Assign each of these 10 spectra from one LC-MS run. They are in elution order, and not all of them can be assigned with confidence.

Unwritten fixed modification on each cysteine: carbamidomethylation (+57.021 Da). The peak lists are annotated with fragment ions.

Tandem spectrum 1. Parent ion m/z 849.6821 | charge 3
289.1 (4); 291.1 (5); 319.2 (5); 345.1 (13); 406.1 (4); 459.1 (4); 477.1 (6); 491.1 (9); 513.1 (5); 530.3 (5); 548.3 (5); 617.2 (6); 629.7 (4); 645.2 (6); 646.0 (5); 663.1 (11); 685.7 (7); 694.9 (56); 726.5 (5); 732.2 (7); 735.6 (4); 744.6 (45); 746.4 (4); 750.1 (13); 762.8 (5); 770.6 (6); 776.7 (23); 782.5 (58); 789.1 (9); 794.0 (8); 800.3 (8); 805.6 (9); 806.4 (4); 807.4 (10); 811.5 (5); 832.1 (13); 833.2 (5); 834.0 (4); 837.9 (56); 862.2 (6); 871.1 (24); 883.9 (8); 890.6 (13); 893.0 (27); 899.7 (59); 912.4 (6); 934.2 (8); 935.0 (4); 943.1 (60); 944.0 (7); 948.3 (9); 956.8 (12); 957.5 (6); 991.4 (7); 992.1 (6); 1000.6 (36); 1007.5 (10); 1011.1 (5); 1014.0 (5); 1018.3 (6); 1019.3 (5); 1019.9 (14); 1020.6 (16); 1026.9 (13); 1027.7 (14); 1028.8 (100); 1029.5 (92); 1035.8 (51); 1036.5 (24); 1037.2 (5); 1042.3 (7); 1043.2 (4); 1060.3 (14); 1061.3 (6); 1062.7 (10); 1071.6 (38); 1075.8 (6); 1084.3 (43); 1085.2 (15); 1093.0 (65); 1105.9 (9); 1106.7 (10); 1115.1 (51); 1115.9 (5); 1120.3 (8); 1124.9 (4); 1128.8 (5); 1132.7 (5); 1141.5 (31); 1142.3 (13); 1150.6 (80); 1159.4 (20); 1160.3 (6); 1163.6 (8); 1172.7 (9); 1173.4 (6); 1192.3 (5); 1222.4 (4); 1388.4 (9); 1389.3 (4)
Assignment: no confident match

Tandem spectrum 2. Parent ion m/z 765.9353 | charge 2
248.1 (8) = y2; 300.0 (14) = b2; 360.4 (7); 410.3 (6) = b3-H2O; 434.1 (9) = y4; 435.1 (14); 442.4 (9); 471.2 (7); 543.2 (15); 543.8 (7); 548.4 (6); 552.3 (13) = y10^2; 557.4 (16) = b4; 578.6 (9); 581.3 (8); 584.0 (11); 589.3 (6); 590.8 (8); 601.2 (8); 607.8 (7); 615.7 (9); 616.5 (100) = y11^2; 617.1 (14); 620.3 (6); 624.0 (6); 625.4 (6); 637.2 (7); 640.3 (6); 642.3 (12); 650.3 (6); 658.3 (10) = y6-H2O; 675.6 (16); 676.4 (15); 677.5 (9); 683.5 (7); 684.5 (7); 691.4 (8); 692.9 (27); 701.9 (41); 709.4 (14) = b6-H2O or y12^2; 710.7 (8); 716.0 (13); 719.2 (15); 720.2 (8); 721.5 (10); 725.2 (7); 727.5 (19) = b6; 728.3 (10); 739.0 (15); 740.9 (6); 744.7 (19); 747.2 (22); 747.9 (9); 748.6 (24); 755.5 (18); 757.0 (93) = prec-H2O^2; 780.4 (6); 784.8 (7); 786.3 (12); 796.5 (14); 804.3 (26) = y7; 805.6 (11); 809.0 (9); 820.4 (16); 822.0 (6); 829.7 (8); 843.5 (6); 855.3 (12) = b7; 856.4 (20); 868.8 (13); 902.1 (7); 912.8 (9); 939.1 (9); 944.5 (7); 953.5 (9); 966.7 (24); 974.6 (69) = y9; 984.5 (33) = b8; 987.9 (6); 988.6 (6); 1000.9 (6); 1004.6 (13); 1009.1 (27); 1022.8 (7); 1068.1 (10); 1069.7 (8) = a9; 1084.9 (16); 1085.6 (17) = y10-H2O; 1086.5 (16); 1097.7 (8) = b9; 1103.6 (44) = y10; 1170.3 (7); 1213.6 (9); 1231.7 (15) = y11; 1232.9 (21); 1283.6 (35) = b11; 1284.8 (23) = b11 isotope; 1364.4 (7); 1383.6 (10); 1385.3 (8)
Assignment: LWKEGLKEIGETK - high
Precursor mass error: +7.0 ppm
Order not shown by the fragments: L1-W2, G5-L6, G10-E11, T12-K13

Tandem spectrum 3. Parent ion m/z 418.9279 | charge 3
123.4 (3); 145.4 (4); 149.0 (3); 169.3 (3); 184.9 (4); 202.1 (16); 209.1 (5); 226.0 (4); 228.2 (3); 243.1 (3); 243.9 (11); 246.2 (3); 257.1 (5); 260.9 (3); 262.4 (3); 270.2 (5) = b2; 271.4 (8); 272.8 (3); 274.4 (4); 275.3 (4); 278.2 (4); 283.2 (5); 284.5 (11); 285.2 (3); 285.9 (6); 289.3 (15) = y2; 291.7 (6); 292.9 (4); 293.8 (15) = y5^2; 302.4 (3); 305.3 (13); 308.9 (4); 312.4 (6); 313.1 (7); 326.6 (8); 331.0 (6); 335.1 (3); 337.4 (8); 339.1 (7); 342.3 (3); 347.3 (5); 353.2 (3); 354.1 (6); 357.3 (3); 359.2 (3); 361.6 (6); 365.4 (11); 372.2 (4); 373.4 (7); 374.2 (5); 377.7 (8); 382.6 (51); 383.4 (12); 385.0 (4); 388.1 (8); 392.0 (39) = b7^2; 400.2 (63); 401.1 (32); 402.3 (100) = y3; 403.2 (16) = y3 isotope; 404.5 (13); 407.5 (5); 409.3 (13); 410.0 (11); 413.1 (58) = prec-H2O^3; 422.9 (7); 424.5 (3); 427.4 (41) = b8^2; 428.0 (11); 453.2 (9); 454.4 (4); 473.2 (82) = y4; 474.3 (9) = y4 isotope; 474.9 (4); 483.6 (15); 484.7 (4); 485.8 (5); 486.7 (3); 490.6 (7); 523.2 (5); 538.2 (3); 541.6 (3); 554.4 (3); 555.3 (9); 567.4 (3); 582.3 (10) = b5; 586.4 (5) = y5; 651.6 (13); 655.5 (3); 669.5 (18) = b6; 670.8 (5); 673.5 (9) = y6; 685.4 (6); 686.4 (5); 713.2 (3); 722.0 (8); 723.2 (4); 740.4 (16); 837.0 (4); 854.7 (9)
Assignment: IRQALSLAINR - fairly high
Precursor mass error: +4.0 ppm
Order not shown by the fragments: I1-R2, Q3-L5, N10-R11

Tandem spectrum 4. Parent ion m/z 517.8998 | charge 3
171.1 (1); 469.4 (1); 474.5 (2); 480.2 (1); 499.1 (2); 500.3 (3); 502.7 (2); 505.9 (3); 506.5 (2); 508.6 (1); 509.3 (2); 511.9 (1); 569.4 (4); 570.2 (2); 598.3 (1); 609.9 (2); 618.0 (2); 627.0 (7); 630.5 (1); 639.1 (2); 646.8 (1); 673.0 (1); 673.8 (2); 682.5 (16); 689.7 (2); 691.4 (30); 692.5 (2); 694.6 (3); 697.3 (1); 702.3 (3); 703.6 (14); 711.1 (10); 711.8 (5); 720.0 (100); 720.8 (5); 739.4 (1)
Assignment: no peptide assigned

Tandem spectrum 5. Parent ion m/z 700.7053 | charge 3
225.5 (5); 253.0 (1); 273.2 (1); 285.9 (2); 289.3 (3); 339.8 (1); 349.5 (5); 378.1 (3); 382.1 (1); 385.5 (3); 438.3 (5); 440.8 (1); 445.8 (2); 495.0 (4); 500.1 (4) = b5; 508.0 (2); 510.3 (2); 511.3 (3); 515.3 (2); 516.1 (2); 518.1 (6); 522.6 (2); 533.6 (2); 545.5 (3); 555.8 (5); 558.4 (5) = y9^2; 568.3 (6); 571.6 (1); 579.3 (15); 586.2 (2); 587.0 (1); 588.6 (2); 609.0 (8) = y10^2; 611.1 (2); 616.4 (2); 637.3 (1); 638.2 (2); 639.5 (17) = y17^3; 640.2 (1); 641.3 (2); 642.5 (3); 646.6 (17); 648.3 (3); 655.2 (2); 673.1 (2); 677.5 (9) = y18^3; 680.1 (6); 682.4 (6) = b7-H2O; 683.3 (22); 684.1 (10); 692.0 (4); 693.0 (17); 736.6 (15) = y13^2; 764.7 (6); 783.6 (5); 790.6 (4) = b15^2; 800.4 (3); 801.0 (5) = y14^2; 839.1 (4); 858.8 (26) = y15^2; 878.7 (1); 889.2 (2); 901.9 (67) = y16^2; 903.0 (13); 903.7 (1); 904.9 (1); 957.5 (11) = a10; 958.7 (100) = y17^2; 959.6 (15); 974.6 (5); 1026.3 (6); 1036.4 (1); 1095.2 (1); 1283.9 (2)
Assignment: ALISDEAALTHVDKDNFLK - high
Precursor mass error: +2.0 ppm
Order not shown by the fragments: A7-L9, H11-D15, N16-K19

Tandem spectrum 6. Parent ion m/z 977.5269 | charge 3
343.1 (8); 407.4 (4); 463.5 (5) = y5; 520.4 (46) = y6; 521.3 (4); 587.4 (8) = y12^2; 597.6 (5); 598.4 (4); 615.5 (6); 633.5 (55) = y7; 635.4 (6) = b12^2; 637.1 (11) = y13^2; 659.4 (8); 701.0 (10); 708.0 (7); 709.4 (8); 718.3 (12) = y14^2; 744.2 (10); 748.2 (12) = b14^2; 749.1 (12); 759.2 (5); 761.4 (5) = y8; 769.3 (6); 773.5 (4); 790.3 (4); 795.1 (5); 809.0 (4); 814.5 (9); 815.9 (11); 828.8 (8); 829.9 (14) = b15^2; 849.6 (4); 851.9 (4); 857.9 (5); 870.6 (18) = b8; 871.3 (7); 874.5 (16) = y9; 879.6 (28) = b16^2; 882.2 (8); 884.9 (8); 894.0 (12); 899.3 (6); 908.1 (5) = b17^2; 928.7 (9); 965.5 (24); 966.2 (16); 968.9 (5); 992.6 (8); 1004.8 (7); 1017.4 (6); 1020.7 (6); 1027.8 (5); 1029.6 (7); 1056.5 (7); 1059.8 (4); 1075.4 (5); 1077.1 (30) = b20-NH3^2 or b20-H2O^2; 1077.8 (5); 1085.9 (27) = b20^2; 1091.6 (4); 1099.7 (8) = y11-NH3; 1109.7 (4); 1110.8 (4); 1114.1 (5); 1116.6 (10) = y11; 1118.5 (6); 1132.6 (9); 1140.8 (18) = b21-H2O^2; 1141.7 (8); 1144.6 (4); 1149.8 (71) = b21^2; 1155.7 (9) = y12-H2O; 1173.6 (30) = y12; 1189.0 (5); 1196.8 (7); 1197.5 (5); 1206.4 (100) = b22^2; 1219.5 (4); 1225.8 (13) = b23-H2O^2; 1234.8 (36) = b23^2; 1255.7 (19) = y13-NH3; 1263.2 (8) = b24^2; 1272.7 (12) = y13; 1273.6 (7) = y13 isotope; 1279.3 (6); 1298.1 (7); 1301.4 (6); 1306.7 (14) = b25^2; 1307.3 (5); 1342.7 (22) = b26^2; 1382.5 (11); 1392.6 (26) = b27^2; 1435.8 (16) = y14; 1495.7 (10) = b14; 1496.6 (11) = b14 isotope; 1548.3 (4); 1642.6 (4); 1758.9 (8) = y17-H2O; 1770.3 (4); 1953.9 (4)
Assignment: LNQIKASDGNIDLIYVGQNLQIGGSATK - high
Precursor mass error: +2.7 ppm
Order not shown by the fragments: L1-D8, G9-D12, Q18-N19

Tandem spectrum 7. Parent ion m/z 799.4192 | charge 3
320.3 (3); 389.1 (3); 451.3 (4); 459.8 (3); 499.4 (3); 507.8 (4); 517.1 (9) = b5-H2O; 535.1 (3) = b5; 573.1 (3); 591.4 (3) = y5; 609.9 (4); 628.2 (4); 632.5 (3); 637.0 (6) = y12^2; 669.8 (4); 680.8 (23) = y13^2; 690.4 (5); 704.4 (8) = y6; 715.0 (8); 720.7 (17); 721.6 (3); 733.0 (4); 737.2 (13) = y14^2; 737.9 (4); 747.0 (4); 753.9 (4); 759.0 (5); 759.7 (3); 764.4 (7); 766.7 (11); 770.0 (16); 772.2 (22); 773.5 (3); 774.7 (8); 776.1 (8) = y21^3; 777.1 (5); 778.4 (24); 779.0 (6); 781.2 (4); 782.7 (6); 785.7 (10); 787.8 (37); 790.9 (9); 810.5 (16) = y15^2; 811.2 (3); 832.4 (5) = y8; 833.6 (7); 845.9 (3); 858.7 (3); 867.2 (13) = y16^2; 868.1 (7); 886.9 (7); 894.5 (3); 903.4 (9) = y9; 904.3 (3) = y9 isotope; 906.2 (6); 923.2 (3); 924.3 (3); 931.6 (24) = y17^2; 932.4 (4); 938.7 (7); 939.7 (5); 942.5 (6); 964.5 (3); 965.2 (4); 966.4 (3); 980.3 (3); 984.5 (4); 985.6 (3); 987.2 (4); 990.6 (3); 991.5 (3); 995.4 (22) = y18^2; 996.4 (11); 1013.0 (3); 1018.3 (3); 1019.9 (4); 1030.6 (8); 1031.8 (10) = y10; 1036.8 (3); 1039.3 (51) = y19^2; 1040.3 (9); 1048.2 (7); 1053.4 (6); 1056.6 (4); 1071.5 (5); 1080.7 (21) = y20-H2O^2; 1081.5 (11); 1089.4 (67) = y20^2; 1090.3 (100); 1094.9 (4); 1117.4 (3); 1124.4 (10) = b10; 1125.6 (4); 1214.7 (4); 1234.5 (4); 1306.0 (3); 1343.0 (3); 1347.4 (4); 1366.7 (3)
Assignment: AM[Oxidation]TSQEIFLSQIKAGAISGWNK - high
Precursor mass error: +6.3 ppm
Order not shown by the fragments: Q11-I12, G15-A16, S18-K22

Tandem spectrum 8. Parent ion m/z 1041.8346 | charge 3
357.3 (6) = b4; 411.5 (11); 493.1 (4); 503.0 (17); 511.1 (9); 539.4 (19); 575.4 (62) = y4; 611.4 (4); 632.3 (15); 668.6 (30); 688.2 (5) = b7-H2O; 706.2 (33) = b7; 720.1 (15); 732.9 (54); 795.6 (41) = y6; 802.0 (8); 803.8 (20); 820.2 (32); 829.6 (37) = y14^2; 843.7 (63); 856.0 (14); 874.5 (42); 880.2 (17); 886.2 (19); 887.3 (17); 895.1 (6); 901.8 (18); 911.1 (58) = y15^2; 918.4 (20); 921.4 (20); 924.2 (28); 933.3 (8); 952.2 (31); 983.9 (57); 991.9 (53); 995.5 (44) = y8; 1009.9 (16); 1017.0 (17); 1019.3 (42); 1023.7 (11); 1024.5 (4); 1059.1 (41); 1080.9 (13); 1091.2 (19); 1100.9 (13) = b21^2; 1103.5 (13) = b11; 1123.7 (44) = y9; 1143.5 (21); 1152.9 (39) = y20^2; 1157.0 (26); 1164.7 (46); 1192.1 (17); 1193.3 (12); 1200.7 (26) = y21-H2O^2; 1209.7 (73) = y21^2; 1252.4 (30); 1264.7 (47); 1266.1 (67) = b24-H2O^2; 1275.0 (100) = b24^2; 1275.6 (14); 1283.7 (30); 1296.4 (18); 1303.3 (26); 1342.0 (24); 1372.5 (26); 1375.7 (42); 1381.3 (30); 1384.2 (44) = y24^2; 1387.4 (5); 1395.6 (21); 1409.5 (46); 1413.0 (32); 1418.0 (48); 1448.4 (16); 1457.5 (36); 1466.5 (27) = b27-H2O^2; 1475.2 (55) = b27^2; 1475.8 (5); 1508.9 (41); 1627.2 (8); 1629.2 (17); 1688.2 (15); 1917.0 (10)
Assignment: ASVVGEYNPGETVYYNGTVQAEGYTWLR - fairly high
Precursor mass error: +6.3 ppm
Order not shown by the fragments: A1-V4, G5-Y7, P9-E11, T12-V13, Y15-V19, G23-Y24, T25-L27

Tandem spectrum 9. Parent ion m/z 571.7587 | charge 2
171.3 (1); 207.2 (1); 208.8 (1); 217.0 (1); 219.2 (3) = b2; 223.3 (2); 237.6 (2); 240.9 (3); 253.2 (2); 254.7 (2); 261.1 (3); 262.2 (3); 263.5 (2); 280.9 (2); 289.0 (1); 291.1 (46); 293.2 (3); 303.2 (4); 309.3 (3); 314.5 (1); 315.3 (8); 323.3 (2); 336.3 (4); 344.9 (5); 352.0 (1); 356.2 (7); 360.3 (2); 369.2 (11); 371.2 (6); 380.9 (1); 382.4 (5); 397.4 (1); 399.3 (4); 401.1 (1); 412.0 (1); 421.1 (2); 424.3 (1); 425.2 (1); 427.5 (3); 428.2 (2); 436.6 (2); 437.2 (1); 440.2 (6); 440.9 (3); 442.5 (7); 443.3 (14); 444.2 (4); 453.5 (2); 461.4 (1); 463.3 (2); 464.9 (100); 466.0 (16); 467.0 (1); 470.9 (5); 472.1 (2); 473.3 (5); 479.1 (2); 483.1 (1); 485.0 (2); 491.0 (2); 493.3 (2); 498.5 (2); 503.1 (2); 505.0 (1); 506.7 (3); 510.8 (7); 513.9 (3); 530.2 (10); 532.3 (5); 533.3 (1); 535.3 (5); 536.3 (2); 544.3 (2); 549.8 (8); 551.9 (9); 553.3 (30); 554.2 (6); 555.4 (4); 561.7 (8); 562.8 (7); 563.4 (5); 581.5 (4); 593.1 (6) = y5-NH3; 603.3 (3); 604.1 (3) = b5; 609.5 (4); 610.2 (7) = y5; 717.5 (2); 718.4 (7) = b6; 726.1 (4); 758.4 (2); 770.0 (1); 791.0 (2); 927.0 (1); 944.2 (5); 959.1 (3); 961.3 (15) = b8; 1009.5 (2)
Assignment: AFWQANGWY - low

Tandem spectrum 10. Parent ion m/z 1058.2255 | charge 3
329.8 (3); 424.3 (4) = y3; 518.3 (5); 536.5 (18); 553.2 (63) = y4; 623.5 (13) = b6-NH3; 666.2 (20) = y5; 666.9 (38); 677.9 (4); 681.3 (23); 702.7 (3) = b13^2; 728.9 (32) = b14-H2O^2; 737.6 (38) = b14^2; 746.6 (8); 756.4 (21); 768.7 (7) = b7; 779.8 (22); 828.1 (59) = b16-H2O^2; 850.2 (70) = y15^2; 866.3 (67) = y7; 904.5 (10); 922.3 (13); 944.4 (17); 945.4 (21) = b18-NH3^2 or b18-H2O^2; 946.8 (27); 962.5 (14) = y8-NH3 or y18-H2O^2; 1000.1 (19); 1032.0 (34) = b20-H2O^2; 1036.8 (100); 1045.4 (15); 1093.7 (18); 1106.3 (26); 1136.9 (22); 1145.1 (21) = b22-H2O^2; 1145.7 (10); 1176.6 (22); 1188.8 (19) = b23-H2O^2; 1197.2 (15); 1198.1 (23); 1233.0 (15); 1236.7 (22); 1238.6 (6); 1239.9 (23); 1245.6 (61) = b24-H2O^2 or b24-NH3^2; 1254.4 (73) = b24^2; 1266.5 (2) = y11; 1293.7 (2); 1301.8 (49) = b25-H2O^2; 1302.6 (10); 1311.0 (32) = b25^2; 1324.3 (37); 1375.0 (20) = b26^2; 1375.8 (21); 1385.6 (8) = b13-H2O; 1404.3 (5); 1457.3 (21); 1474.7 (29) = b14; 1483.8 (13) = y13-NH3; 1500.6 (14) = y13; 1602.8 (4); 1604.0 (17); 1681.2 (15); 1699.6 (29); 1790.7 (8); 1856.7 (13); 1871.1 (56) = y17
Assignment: RVASLLQQDGYATAPTYASSLISIIEYNK - fairly high
Precursor mass error: +3.0 ppm
Order not shown by the fragments: R1-Q7, Q8-A12, P15-T16, Y17-A18, S19-I22, S23-I24, Y27-K29

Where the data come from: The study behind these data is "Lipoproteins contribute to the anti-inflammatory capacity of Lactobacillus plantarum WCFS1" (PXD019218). In terms of species, the sample is from Lactiplantibacillus plantarum WCFS1. Sample conditions: strain: WCFS1; material: culture supernatant proteins; medium: chemically defined medium; extract: TCA precipitation, SDS-PAGE gel slices; genotype: lgt deletion mutant; fraction: gel slice 1. The proteins had been digested by trypsin. Spectra were acquired by CID fragmentation; the instrument was LTQ Orbitrap. Fragment tolerance: 0.5 m/z.